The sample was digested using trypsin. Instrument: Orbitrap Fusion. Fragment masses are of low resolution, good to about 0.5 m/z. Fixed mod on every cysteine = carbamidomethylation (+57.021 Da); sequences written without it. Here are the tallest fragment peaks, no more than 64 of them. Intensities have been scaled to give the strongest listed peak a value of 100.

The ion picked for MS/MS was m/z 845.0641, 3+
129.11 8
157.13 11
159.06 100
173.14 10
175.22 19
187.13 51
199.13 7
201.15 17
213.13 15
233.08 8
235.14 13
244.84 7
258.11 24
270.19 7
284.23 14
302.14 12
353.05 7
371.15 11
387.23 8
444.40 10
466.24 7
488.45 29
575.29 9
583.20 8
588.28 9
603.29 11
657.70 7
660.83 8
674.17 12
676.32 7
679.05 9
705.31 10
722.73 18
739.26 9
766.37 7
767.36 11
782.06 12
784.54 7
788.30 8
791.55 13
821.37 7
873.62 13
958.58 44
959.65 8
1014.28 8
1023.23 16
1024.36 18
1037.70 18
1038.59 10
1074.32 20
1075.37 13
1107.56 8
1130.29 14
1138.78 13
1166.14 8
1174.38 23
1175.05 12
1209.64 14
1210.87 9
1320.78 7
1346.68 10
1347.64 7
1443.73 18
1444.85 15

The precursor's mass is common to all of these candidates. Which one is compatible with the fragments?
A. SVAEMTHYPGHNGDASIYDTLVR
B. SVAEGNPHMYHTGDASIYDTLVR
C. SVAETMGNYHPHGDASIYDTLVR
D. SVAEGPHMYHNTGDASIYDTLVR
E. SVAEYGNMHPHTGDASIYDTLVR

C, which is SVAETMGNYHPHGDASIYDTLVR.

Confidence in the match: 99%
Annotated peaks:
175.22	y1
488.45	y4
603.29	y5
302.14	y5^2
766.37	y6
1037.70	y9
1209.64	y11
1346.68	y12
674.17	y12^2
1443.73	y13
722.73	y13^2
1138.78	y20^2
1174.38	y21^2
187.13	b2
258.11	b3
676.32	b7
784.54	b15^2
157.13	y1-H2O
782.06	y14-H2O^2
159.06	a2
1074.32	y19^2 or b20^2
1038.59	y9 13C
1347.64	y12 13C
1444.85	y13 13C